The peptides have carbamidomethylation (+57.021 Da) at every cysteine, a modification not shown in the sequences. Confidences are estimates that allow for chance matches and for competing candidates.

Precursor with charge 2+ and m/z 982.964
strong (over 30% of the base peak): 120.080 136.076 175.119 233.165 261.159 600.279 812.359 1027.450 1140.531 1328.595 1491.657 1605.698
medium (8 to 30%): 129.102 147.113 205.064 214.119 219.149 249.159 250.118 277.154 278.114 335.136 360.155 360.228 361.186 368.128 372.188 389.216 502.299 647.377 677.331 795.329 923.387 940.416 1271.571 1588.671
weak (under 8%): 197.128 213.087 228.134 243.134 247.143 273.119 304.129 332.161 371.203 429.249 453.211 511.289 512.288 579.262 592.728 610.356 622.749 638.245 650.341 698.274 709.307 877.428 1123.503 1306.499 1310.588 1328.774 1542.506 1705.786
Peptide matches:
  LFVNYGMLSQPDFYDR	confident
Mods: none
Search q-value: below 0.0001
Fragment matches: 120.080 -> imm. F, 136.076 -> imm. Y, 175.119 -> y_1, 213.087 -> int PD, 214.119 -> int VN, 219.149 -> int FV-CO, 233.165 -> a_2, 247.143 -> int FV, 250.118 -> int NY-CO, 261.159 -> b_2, 273.119 -> y_2-NH3, 278.114 -> int NY, 332.161 -> int MLS, 335.136 -> int NYG, 360.155 -> int PDF, 360.228 -> b_3, 361.186 -> int FVN, 453.211 -> y_3, 600.279 -> y_4, 638.245 -> int PDFYD, 677.331 -> b_6-NH3, 698.274 -> y_5-NH3, 795.329 -> y_6-NH3, 812.359 -> y_6, 923.387 -> y_7-NH3, 940.416 -> y_7, 1027.450 -> y_8, 1123.503 -> y_9-NH3, 1140.531 -> y_9, 1271.571 -> y_10, 1310.588 -> y_11-H2O, 1328.595 -> y_11, 1491.657 -> y_12, 1588.671 -> y_13-NH3, 1605.698 -> y_13

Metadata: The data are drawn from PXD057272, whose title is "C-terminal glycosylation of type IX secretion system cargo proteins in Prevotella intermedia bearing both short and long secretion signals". Sample source (organism): Prevotella intermedia ATCC 25611 = DSM 20706. Protein cleavage by trypsin. Data acquired on Orbitrap Fusion Lumos.